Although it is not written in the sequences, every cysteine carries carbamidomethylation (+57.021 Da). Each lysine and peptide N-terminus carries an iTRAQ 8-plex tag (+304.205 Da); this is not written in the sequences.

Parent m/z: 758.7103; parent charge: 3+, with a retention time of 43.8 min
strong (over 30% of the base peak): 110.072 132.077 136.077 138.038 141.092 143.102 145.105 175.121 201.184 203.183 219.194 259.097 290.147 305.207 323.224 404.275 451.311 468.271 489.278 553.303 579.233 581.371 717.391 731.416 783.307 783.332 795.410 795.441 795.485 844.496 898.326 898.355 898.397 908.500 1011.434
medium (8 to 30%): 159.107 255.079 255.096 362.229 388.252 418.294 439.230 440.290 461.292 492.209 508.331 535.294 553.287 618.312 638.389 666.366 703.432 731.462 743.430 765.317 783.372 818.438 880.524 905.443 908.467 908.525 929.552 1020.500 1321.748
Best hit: TM[Oxidation]LELLNQLDGFSSDDR
Match confidence: probable, 90%
Could also be: YIVDMQSLDSTVSEINR - outside chance, 5%
The evidence is split between these peptides.
Modified residues: oxidation on M2 | Theoretical neutral mass: 2273.1152 Da
Interpreted peaks for the leading candidate: y1 = 175.121 | y2 = 290.147 | y4 = 492.209 | b2-H2O = 535.294 | b2 = 553.303 | y5 = 579.233 | a3 = 638.389 | y7-H2O = 765.317 | y7 = 783.332 | b4 = 795.410 | y8 = 898.355 | b5 = 908.500 | y9 = 1011.434

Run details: Taxon: Arachis hypogaea. The sample: run type: fraction series; material: shell; extract: high-pH reversed-phase peptide fraction; itraq channels: mixed treatment conditions. The peptides come from proteins digested with trypsin. Data were collected on TripleTOF 5600.